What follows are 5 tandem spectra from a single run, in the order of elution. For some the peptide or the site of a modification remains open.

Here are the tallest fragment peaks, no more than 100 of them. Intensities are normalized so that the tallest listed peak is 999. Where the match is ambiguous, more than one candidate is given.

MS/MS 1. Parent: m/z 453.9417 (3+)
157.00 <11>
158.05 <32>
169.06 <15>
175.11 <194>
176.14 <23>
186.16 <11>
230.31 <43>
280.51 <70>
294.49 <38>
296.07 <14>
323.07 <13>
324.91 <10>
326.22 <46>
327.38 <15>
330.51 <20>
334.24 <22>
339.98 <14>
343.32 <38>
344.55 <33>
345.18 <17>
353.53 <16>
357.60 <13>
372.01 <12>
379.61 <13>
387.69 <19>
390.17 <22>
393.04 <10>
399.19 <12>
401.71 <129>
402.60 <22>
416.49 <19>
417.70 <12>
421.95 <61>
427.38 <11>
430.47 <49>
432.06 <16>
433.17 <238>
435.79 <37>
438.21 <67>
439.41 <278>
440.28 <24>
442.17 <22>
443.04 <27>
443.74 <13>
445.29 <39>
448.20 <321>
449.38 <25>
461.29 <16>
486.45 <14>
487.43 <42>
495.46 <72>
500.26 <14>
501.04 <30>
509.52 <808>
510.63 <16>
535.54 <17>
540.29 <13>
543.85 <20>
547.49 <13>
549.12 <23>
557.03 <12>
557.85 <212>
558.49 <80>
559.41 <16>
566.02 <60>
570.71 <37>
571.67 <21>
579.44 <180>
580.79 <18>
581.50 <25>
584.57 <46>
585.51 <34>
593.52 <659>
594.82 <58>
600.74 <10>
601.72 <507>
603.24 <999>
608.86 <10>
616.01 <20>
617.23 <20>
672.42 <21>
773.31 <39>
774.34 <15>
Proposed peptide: (tmt)-K(tmt)TNTNPAR
Estimated confidence: medium, 80%
Could also be: another sequence or form [very low, 20%]
Matched peaks:
ion	m/z
y1	175.11
y3	343.32
b3++	401.71
parent-H2O+++	448.20
b5++	509.52
b6++	557.85
b7++	593.52
y6	672.42
y7	773.31
y7 iso1	774.34

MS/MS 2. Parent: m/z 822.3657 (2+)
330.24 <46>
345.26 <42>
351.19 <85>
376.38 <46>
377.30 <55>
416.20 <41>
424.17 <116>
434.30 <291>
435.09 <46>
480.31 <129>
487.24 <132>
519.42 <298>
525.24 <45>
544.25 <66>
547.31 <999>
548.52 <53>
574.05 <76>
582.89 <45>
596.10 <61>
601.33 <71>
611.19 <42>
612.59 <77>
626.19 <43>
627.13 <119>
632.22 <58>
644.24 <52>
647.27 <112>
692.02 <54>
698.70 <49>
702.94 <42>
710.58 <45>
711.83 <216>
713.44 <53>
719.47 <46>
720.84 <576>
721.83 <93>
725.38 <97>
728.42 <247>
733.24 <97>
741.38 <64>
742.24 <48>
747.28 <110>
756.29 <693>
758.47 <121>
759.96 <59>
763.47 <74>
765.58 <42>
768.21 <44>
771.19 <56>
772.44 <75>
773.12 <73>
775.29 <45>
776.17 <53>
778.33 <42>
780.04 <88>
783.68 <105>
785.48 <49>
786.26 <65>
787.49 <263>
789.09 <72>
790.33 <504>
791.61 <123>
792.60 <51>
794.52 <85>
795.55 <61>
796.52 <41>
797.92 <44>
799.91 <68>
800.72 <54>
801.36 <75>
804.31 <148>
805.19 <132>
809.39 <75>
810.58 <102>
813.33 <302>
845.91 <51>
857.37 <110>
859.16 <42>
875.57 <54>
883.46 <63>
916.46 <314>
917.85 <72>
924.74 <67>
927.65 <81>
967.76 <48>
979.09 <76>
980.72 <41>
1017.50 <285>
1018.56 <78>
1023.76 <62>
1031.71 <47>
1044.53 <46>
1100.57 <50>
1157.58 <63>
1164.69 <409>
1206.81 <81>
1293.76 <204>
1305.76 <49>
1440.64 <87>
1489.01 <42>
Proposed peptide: no reliable match

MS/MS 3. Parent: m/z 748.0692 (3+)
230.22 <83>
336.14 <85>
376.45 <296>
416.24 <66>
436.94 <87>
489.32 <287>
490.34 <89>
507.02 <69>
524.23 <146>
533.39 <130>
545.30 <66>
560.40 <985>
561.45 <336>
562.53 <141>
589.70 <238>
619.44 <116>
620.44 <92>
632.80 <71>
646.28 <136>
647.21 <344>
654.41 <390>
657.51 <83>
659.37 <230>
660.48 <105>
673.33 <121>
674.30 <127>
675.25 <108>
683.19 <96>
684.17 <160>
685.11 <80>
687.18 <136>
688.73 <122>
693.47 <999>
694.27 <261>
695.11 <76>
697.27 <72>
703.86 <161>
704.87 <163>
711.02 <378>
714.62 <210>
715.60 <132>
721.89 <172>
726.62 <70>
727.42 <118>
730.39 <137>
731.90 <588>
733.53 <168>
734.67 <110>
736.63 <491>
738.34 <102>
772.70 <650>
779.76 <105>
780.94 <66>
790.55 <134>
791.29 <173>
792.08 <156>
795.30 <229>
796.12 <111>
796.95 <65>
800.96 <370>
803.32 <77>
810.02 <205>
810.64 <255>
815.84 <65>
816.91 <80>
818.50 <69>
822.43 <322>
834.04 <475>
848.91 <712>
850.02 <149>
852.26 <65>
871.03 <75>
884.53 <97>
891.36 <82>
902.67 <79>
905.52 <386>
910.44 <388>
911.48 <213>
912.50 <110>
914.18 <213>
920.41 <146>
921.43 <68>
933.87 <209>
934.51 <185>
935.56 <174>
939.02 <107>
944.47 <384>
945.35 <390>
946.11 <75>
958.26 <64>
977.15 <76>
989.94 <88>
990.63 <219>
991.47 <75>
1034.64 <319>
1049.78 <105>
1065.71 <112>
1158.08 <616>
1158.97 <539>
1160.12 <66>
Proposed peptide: (tmt)-TISVNASYLEIYNEQIR
Estimated confidence: fairly high, 90%
Bonds covered: 9 of 16
Source protein: Kinesin-like protein (PAPYR_7349, A0ABQ8UK85)
Protein positions: 153-169
Residues the ladder does not order: T1-A6, L9-E10, Q15-I16
Matched peaks:
ion	m/z
y4	545.30
y9++ or b9++	589.70
b10++	654.41
y5	659.37
y5 iso1	660.48
b11++	711.02
y11++	714.62
b5-NH3	727.42
y6	822.43
b7-H2O	884.53
b7	902.67
b14++	914.18
b16++	1034.64
b8	1065.71

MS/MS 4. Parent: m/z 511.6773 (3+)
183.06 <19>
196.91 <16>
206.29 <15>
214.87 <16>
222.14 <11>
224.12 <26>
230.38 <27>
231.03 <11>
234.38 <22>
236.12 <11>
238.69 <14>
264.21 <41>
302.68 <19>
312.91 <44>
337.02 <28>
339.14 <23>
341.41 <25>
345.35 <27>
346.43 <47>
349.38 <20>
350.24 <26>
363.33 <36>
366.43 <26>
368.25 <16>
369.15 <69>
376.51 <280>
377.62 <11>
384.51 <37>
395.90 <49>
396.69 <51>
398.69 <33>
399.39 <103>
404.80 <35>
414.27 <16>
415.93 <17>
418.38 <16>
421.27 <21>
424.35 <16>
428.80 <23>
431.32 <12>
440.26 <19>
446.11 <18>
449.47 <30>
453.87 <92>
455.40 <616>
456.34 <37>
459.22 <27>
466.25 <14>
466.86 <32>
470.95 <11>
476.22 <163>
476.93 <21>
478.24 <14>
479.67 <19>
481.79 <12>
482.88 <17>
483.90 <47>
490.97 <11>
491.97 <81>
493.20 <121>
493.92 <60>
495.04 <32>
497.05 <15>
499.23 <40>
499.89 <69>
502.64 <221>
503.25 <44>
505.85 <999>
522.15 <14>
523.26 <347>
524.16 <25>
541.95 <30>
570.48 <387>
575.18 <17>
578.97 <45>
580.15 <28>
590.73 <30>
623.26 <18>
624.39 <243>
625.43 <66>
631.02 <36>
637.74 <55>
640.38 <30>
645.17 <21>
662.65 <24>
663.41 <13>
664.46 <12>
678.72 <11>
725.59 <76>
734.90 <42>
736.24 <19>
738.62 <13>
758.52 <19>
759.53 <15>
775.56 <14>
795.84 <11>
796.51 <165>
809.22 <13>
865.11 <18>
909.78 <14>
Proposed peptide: (tmt)-LVGLLALTFK(tmt)
Estimated confidence: medium, 75%
Could also be: another sequence or form [very low, 25%]
Matched peaks:
ion	m/z
y1	376.51
y1 iso1	377.62
y5++	404.80
b7++	455.40
b3	499.23
y2	523.26
y2 iso1	524.16
b9-H2O++	570.48
y3	624.39
y3 iso1	625.43
b5	725.59
b6	796.51

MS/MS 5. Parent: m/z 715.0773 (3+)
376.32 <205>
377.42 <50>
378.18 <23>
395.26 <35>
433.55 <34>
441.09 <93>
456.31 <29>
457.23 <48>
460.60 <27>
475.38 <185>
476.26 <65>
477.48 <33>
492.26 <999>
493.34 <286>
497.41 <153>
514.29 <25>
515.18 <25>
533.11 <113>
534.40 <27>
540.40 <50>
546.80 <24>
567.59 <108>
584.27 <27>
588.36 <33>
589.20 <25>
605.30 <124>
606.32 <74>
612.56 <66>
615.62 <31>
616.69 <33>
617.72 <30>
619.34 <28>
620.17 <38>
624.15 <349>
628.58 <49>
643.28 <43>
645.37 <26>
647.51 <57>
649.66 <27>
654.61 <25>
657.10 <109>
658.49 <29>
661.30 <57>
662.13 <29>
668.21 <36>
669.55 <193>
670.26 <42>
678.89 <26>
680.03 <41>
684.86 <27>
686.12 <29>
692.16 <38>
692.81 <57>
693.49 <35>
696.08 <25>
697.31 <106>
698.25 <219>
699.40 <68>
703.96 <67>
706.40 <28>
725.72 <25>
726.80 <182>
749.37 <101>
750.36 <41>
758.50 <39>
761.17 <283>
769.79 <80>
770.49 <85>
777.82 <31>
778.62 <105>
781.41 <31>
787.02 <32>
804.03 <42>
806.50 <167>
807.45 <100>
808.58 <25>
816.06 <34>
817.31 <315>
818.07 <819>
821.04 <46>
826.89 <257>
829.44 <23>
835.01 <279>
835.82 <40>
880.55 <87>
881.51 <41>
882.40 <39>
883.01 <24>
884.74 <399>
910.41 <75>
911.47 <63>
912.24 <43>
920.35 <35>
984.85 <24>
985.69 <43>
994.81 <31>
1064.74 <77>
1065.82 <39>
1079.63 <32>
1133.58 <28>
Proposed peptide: (tmt)-LLPDLVLAC(cam)IGGSIPGYR
Estimated confidence: high, 99%
Bonds covered: 11 of 17
Source protein: Calcineurin-like phosphoesterase domain-containing protein (PAPYR_3556, A0ABQ8ULV9)
Protein positions: 138-155
Residues the ladder does not order: L1-L2, P3-L5, C9-I10, G16-R18
Matched peaks:
ion	m/z
y3	395.26
b2	456.31
y4	492.26
y4 iso1	493.34
b7++	497.41
y5	605.30
b10++	669.55
b11++	698.25
b12++	726.80
y7	749.37
y7 iso1	750.36
b13-H2O++	761.17
b5	781.41
y8	806.50
y8 iso1	807.45
b14-H2O++	817.31
b14++	826.89
b6	880.55
b6 iso1	881.51
b8	1064.74
b8 iso1	1065.82
y10	1079.63

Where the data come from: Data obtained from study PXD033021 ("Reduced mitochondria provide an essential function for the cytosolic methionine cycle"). Species of origin: Paratrimastix pyriformis. Experimental condition: material: cells; tmt channels: differential centrifugation subcellular fractions (LOPIT). Cleavage enzyme: trypsin. Instrument and fragmentation method: Orbitrap Fusion, CID. Fragment m/z values are accurate only to about 0.5.